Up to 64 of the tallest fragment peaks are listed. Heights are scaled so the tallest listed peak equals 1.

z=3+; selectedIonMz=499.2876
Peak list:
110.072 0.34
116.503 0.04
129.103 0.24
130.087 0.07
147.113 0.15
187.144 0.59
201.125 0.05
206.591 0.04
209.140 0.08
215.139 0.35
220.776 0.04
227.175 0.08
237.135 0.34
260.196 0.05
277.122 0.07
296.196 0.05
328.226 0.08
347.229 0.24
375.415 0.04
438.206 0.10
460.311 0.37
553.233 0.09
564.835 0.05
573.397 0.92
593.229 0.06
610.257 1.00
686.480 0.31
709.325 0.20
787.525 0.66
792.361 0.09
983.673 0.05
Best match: HVSNDGVTILLSLK (confidence 99%)
Formula: C66H114N18O21
Calculated mass: 1494.8406 Da
Precursor error: +0.3 ppm
Intensity explained: 94%
Backbone bonds with an ion: 11 of 13
Source protein: Putative chaperonin Hsp60/Cpn60/TCP-1 (NVIE_014730, A0A060HGG3)
Location: 62-75
Organism: Nitrososphaera viennensis
Residues whose order the peaks leave open: H1-V2, S3-N4
Annotated peaks:
  610.257 b6
  573.397 y5
  787.525 y7
  187.144 internal TI-CO
  460.311 y4
  215.139 internal TI
  237.135 b2
  110.072 imm H
  686.480 y6
  129.103 y1-H2O
  347.229 y3
  709.325 b7
  147.113 y1
  438.206 b4
  553.233 b5
  792.361 b8-H2O
  209.140 a2
  227.175 internal IL
  130.087 y1-NH3
  277.122 b5 2+
  593.229 b6-NH3
  260.196 y2
  201.125 internal VT

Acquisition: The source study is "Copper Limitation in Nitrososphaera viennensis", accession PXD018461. The origin of the sample is Nitrososphaera viennensis EN76. Conditions of this sample: strain: EN76; material: cells; treatment: copper limitation (TETA chelator); time: 13 days; extract: TRIzol protein extract. The digestion used trypsin. MS used: Q Exactive Plus. The software merged each recognised isotope cluster into one peak at charge 1.